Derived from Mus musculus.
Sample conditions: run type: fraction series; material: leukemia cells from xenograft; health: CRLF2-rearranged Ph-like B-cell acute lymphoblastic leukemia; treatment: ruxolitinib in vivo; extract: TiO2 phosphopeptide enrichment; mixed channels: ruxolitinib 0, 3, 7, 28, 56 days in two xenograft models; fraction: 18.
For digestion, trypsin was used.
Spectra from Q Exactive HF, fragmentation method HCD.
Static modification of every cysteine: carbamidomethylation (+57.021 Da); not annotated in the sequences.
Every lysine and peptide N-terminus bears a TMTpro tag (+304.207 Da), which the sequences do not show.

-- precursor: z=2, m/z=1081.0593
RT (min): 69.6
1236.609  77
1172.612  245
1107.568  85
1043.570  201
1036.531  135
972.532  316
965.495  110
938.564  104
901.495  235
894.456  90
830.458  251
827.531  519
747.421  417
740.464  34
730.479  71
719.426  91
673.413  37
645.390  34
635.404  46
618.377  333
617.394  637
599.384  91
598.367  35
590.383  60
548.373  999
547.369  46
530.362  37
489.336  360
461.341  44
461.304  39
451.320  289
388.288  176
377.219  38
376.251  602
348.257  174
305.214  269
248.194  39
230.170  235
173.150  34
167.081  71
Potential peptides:
- ALEEM[+15.9949]AAAEPLS[+79.9663]PK 99%
Elemental formula: C79[13C]14H156N17[15N]4O32PS | Calculated monoisotopic mass: 2160.1035 Da | Mass error: +0.3 ppm | Source protein: Hemogen (Hemgn, Q9ERZ0) | Neutral mass: 2160.104 Da | Order not shown by the fragments: P10-S12
Annotated peaks:
1236.609  77 = b9
1172.612  245 = b9-CH4SO
1107.568  85 = b8
1043.570  201 = b8-CH4SO
1036.531  135 = b7
972.532  316 = b7-CH4SO
965.495  110 = b6
938.564  104 = ?
901.495  235 = b6-CH4SO
894.456  90 = b5
830.458  251 = b5-CH4SO
827.531  519 = y5-H3PO4
747.421  417 = b4
740.464  34 = ?
730.479  71 = y4-H3PO4
719.426  91 = a4
673.413  37 = ?
645.390  34 = ?
635.404  46 = ?
618.377  333 = b3
617.394  637 = y3-H3PO4
599.384  91 = ?
598.367  35 = ?
590.383  60 = a3
548.373  999 = y2
547.369  46 = ?
530.362  37 = y2-H2O
489.336  360 = b2
461.341  44 = a2
461.304  39 = ?
451.320  289 = y1
388.288  176 = ?
377.219  38 = ?
376.251  602 = b1
348.257  174 = a1
305.214  269 = cleaved tag
248.194  39 = ?
230.170  235 = ?
173.150  34 = ?
167.081  71 = ?